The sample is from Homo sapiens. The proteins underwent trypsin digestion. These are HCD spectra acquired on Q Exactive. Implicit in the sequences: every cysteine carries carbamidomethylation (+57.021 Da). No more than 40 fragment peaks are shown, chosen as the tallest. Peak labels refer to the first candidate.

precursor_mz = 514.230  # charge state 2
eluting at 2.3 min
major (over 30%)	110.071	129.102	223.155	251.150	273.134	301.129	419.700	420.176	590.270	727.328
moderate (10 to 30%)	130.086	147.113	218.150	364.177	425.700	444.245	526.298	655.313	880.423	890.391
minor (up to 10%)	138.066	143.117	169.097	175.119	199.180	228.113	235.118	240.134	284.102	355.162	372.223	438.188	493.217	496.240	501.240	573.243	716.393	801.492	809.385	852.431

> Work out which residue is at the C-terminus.
Arginine, R.

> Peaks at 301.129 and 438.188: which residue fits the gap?
The gap is 137.059, which matches histidine (H), residue mass 137.059.

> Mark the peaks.
175.119 -> y1+; 493.217 -> y4+; 590.270 -> y5+; 727.328 -> y6+; 890.391 -> y7+; 301.129 -> b2+; 438.188 -> b3+; 573.243 -> y5-NH3+; 355.162 -> y6-H2O++; 420.176 -> b3-H2O+; 273.134 -> a2+; 235.118 -> int(HP); 110.071 -> imm H

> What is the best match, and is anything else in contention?
HYHPSCAR
Estimated probability: 0.99

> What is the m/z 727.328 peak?
Ion: y6+. m/z: 727.328. Corresponds to the last 6 residues (HPSCAR), charge 1+.